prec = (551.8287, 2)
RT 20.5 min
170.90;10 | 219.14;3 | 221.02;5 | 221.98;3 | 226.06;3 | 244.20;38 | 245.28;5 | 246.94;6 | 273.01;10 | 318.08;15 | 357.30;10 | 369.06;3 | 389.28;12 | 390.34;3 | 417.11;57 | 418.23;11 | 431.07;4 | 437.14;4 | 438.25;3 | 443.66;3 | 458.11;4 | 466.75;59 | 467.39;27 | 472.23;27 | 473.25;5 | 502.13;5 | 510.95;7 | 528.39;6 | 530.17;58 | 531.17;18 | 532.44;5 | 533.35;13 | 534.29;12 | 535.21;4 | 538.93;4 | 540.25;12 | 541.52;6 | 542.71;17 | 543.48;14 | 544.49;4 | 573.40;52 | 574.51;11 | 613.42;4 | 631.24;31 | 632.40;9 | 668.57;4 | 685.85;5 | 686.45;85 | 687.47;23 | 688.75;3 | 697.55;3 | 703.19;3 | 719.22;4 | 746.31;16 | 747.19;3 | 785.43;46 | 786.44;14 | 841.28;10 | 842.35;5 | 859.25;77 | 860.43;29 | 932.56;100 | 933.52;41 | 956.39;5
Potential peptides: {"AVFVITDLPK": 0.99}
Chemical formula: C53H87N11O14
Share of listed intensity explained: 82%
From protein: Acetyl-coenzyme A synthetase (LEL_05856, A0A162K0H8)
Location: 606-615
Ions assigned:
b2 170.90
y2-18 226.06
y2 244.20
b3 318.08
y3 357.30
a4 389.28
b4 417.11
b4 iso1 418.23
y8(2+) 466.75
y4 472.23
y4 iso1 473.25
b5 530.17
b5 iso1 531.17
parent-18(2+) 542.71
y5 573.40
y5 iso1 574.51
b6-18 613.42
b6 631.24
b6 iso1 632.40
y6 686.45
y6 iso1 687.47
b7 746.31
b7 iso1 747.19
y7 785.43
y7 iso1 786.44
b8-18 841.28
b8-18 iso1 842.35
b8 859.25
b8 iso1 860.43
y8 932.56
y8 iso1 933.52
b9 956.39

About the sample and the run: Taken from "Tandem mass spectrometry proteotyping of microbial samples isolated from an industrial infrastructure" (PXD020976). Microbial isolates from water of two industrial radionuclide storage pools were cultured and identified by tandem mass spectrometry proteotyping (phylopeptidomics). Each isolate proteome was analysed to determine its taxonomy, with no experimental comparison between conditions. The digestion used trypsin. The mass spectrometer was LTQ Orbitrap. Fragment m/z values are accurate only to about 0.5.